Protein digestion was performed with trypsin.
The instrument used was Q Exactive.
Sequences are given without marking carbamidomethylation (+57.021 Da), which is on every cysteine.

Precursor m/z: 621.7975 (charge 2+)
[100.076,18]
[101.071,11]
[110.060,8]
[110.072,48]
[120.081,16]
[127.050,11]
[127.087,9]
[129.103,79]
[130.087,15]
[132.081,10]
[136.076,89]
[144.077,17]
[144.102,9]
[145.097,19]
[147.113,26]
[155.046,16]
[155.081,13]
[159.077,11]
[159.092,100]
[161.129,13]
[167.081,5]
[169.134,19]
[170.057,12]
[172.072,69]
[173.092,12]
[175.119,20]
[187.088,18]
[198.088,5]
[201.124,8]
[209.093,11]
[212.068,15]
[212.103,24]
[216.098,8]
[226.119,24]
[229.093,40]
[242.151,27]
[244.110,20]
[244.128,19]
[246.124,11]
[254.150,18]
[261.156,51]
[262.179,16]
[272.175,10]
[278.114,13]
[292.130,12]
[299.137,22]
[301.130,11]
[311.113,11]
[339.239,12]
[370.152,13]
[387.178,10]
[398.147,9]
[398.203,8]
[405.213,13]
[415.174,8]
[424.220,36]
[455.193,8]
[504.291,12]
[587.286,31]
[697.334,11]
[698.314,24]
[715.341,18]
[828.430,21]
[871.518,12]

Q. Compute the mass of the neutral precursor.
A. 1241.580 Da, which is the difference m/z − 1.00728 multiplied by 2.

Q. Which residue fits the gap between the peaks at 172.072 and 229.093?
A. The gap is 57.021, which matches glycine (G), residue mass 57.021.

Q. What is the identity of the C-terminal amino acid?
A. K (lysine).

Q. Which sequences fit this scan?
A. NGGWIQYYNK
How sure: secure, 99%

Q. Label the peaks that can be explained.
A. 101.071 -> imm(Q); 129.103 -> y1-H2O; 130.087 -> y1-NH3; 136.076 -> imm(Y); 144.077 -> a2; 147.113 -> y1; 155.046 -> b2-NH3; 159.092 -> imm(W); 172.072 -> b2; 212.068 -> b3-NH3; 229.093 -> b3; 242.151 -> IQ internal; 244.110 -> GW internal; 244.128 -> y2-NH3; 261.156 -> y2; 278.114 -> YN internal; 292.130 -> QY internal; 301.130 -> GGW internal; 387.178 -> a4; 398.147 -> b4-NH3; 405.213 -> IQY internal; 415.174 -> b4; 424.220 -> y3; 455.193 -> QYY internal; 587.286 -> y4; 698.314 -> y5-NH3; 715.341 -> y5; 828.430 -> y6

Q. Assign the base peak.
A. The ion at m/z 159.092 is imm(W), corresponding to the immonium ion of tryptophan.

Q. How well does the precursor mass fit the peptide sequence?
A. Computed m/z 621.7987, giving -2.0 ppm error.

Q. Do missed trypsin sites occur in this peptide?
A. Zero missed sites.